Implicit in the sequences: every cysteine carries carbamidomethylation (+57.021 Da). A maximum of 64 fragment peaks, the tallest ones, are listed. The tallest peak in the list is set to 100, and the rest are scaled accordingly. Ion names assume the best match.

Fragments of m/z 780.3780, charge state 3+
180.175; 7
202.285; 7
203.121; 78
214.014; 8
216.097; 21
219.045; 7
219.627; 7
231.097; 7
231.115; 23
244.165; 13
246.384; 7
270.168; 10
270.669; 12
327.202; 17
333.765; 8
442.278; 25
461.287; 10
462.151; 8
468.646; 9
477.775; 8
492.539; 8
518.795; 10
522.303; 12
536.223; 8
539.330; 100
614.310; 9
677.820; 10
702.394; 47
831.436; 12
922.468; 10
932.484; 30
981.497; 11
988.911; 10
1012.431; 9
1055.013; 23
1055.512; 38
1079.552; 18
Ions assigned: 203.121 -> a2, 231.097 -> internal-TE, 231.115 -> b2, 270.168 -> y5(2+), 327.202 -> internal-PTK, 442.278 -> y4, 522.303 -> y5-NH3, 539.330 -> y5, 702.394 -> y6, 831.436 -> y7, 932.484 -> y8, 1055.013 -> y18(2+), 1055.512 -> y18(2+) isotope, 1079.552 -> y9
Likeliest peptide: MVPTKPM[Oxidation]CVEAFTEYPPLGR (probable)
Mods: oxidation on M7 | Chemical formula: C104H163N25O30S3 | Calculated monoisotopic mass: 2338.1160 Da | Matched intensity: 67% | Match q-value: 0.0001 | Source protein: Elongation factor 1-alpha (CTHT_0012210, G0S136) | Location: 403-422 | Observed mass: 2338.112 Da

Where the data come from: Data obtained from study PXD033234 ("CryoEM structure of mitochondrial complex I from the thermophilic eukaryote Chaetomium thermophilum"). The sample was taken from Thermochaetoides thermophila. Conditions of this sample: material: purified mitochondrial complex I. The digestion used trypsin. Spectra were acquired by HCD fragmentation; the instrument was Orbitrap Fusion Lumos.